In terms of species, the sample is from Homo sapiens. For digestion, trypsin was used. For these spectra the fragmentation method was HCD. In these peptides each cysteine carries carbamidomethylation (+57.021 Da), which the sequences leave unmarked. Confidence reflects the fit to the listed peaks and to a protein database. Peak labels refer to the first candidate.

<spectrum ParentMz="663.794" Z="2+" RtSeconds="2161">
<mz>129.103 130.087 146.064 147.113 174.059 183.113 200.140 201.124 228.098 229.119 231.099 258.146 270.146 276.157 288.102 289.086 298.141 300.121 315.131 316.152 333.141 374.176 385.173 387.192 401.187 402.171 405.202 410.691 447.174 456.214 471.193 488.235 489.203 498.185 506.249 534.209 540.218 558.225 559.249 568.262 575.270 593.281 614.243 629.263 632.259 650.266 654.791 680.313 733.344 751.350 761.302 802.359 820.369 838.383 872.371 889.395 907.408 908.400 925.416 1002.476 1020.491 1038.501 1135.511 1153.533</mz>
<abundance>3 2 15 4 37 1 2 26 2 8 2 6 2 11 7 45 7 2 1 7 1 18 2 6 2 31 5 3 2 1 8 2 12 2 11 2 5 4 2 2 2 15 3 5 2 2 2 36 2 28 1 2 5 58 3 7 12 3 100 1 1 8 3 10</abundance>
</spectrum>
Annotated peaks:
147.113,y1
276.157,y2
405.202,y3
506.249,y4
593.281,y5
680.313,y6
751.350,y7
838.383,y8
925.416,y9
1038.501,y10
129.103,y1-H2O
130.087,y1-NH3
258.146,y2-H2O
387.192,y3-H2O
488.235,y4-H2O
575.270,y5-H2O
733.344,y7-H2O
820.369,y8-H2O
410.691,y8-H2O++
907.408,y9-H2O
1020.491,y10-H2O
1135.511,y11-NH3
568.262,y11-NH3++
654.791,p-H2O++
183.113,internal LS-H2O
201.124,internal LS
231.099,internal TE
333.141,internal SSAS
447.174,internal STEE
Best hit: [+43.0058]-MNLSSASSTEEK - 0.90
Formula: C51H87N15O24S
Share of listed intensity explained: 58%
Backbone bonds with an ion: 10 of 11
Protein match: Nucleoplasmin-2 (NPM2, Q86SE8)